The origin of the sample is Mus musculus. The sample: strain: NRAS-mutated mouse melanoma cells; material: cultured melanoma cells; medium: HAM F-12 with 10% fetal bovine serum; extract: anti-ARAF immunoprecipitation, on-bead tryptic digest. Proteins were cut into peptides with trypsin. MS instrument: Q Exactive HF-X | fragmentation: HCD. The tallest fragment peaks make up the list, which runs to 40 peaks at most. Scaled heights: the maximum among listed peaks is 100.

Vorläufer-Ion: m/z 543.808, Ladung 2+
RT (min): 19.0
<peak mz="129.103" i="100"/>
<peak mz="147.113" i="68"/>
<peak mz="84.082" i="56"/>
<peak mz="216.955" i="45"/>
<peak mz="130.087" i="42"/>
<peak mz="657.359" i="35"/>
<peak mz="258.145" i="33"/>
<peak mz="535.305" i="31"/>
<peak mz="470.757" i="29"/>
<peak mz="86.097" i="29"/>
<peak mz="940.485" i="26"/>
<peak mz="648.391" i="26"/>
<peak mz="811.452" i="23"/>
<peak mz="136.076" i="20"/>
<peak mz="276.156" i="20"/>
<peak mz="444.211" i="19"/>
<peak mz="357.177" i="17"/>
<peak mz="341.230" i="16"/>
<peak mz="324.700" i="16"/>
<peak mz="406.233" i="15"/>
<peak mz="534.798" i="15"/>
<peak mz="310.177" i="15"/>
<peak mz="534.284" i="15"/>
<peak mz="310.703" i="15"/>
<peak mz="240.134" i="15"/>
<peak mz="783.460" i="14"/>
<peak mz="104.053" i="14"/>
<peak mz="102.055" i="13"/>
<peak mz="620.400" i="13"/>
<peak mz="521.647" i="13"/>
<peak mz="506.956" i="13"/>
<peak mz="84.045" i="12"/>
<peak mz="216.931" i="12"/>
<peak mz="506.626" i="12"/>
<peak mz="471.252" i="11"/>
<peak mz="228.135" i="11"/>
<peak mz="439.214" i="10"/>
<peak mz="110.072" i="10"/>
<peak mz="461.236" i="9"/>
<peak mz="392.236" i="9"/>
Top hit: LARHGLYEK - strong, 95%
Matched intensity: 71% | Bonds covered: 5 of 8 | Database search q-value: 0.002 | Source protein: Small ribosomal subunit protein eS24 (Rps24, P62849) | Location: 91-99 | Organism: Mus musculus | Neutral mass: 1085.601 Da | Stretches of unproven order: L1-R3, H4-G5
Fragment ions: imm(E-H2O) at 84.05, imm(K-NH3) at 84.08, imm(L/I) at 86.10, imm(E) at 102.06, imm(H) at 110.07, y1-H2O at 129.10, y1-NH3 at 130.09, imm(Y) at 136.08, y1 at 147.11, y2-H2O at 258.15, y2 at 276.16, b6^2+ at 324.70, b3 at 341.23, b7^2+ at 406.23, y3 at 439.21, b8^2+ at 470.76, y4-H2O at 534.28, parent-H2O^2+ at 534.80, b5 at 535.31, a6 at 620.40, b6 at 648.39, a7 at 783.46, b7 at 811.45, b8 at 940.49